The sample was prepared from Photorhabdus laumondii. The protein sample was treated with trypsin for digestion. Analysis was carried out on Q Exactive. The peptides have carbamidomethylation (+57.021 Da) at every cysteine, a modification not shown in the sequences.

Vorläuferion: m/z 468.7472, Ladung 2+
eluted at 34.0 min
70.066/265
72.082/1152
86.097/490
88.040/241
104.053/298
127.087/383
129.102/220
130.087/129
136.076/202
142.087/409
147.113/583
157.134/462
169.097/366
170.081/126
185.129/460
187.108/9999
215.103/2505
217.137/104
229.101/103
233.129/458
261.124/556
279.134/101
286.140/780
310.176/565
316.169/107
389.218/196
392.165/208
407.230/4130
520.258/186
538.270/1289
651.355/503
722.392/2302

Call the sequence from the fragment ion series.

The precursor at m/z 468.7472, charge 2+, has a neutral mass of 935.480 Da.

y series, reading in from the C-terminus, initial value water plus a proton (19.018):
y1 147.113: +128.095 = K
y2 310.176: +163.063 = Y
y3 407.230: +97.054 = P
y4 538.270: +131.040 = M
y5 651.355: +113.085 = L/I
y6 722.392: +71.037 = A
What is left from the last y ion to MH+: 214.10 = maybe D + V; order not shown

In the b series, reading runs from the N-terminus and begins at a proton (1.007):
b2 215.103: +214.096 = maybe D + V; order not shown
b3 286.140: +71.037 = A

These steps get as far as (214.096 Da)ALMPYK, leaving the gaps open. Read L as L or I.

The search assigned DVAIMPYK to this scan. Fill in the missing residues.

DV accounts for the 214.096 gap (calc. 214.095).
The peptide's calculated mass is 935.479 Da.

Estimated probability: 99%
Fragment matches:
* 147.113 = y1
* 310.176 = y2
* 407.230 = y3
* 538.270 = y4
* 651.355 = y5
* 722.392 = y6
* 215.103 = b2
* 286.140 = b3
* 129.102 = y1-H2O
* 130.087 = y1-NH3
* 389.218 = y3-H2O
* 520.258 = y4-H2O
* 261.124 = y4-NH3²⁺
* 88.040 = a1
* 187.108 = a2
* 157.134 = int(AI-CO)
* 185.129 = int(AI)
* 229.101 = int(MP)
* 316.169 = int(AIM)
* 392.165 = int(MPY)
* 70.066 = Imm-P
* 72.082 = Imm-V
* 86.097 = Imm-L/I
* 104.053 = Imm-M
* 136.076 = Imm-Y